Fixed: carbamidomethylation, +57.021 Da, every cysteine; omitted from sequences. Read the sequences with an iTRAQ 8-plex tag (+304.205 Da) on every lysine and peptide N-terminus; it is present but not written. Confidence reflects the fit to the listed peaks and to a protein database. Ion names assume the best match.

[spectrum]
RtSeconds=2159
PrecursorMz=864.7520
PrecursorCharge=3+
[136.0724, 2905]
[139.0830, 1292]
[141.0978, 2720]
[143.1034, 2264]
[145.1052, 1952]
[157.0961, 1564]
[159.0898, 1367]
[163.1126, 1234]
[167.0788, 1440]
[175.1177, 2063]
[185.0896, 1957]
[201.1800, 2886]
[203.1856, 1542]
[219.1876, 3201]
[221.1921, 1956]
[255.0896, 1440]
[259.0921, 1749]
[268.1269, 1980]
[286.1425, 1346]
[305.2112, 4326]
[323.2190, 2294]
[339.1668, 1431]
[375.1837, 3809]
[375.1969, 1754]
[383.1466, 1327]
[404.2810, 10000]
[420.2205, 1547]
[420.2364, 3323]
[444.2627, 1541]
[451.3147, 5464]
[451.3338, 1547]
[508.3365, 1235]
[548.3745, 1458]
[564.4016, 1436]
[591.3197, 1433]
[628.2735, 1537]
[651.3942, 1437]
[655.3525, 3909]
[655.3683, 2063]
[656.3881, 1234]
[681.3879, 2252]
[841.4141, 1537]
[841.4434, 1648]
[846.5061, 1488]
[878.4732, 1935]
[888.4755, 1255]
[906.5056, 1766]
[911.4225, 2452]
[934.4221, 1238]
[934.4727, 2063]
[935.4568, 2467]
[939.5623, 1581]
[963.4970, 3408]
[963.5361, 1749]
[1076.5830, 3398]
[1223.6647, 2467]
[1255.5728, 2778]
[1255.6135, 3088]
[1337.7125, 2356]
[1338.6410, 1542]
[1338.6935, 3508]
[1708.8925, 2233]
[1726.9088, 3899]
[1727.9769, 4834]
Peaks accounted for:
m/z 175.1177: y1 +R
m/z 444.2627: y4 +PAT
m/z 655.3525: y6 +PN
m/z 841.4434: y7 +W
m/z 1255.5728: y11
m/z 404.2810: b1 +V
m/z 1337.7125: b10
m/z 159.0898: imm W
m/z 305.2112: whole tag
Matches:
1. VPPLPADDLDPDSDWPNPATR, 90%
Formula: C108[13C]7H174N29[15N]O38; Theoretical neutral mass: 2591.2811 Da; Error: -18.1 ppm; Share of listed intensity explained: 20%; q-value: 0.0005

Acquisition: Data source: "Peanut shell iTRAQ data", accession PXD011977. The sample is from Arachis hypogaea. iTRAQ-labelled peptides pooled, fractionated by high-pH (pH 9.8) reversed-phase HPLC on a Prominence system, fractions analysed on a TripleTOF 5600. Sample conditions: run type: fraction series; material: shell; extract: high-pH reversed-phase peptide fraction; itraq channels: mixed treatment conditions. Protease used: trypsin. MS used: TripleTOF 5600.